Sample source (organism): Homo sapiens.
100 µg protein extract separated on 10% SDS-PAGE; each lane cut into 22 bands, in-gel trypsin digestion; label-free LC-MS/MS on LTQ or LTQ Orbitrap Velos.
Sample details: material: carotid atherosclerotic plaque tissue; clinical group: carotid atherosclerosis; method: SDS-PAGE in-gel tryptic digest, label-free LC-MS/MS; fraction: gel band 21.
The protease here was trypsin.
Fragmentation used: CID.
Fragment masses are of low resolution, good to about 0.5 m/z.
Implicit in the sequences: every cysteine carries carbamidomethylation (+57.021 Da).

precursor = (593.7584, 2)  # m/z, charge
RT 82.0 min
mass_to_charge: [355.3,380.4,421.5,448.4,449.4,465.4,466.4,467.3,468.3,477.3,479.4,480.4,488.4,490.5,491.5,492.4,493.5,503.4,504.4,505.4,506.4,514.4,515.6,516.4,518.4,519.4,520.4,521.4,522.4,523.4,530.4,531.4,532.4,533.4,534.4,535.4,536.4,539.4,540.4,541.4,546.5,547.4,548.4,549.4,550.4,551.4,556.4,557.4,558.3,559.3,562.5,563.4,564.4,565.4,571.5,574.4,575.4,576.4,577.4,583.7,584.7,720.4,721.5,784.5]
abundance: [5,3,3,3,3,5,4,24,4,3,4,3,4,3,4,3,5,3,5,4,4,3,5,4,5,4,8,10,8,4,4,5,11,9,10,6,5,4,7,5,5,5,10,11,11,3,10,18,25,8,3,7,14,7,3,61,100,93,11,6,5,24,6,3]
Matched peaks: 380.4 is y3; 467.3 is y4; 784.5 is y7; 557.4 is b5; 720.4 is b6; 539.4 is b5-H2O; 468.3 is y4+i; 721.5 is b6+i
Best candidate: ICEPGYSPTY (0.35) / anything else (0.65)
Observed mass: 1185.502 Da